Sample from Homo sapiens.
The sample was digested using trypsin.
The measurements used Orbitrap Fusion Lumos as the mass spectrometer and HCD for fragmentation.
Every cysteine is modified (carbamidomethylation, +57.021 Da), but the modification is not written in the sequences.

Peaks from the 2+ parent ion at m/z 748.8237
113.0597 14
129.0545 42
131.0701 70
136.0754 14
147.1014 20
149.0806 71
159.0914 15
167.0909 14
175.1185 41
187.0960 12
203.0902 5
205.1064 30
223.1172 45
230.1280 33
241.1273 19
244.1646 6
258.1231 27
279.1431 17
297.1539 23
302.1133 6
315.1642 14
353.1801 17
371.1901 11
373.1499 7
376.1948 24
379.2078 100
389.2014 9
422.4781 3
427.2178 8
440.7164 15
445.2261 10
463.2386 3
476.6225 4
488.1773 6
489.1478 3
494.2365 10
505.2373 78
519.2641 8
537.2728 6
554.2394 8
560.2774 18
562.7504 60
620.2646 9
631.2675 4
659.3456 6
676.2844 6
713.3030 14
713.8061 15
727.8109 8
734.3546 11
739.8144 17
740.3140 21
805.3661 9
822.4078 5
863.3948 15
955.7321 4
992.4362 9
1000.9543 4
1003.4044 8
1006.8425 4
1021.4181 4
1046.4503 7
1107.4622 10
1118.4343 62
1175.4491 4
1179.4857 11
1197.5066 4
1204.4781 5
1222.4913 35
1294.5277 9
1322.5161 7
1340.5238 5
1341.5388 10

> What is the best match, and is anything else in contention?
AWDDEETRDGFR
Match probability: 99%

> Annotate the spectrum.
159.0914 -> immonium W, 175.1185 -> y1, 230.1280 -> a2, 258.1231 -> b2, 302.1133 -> int. WD, 373.1499 -> b3, 376.1948 -> y6^2, 379.2078 -> y3, 440.7164 -> y7^2, 488.1773 -> b4, 489.1478 -> int. DDEE, 494.2365 -> y4, 505.2373 -> y8^2, 554.2394 -> y9-NH3^2, 562.7504 -> y9^2, 620.2646 -> y10^2, 713.3030 -> y11^2, 713.8061 -> y11^2 13C, 734.3546 -> y6-NH3, 739.8144 -> precursor-H2O^2, 740.3140 -> precursor-NH3^2, 863.3948 -> y7-NH3, 992.4362 -> y8-NH3, 1003.4044 -> b8, 1107.4622 -> y9-NH3, 1118.4343 -> b9, 1175.4491 -> b10, 1222.4913 -> y10-NH3, 1294.5277 -> a11, 1322.5161 -> b11

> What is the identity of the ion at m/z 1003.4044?
m/z 1003.4044 is labelled b8, which refers to the first 8 residues (AWDDEETR), charge 1+.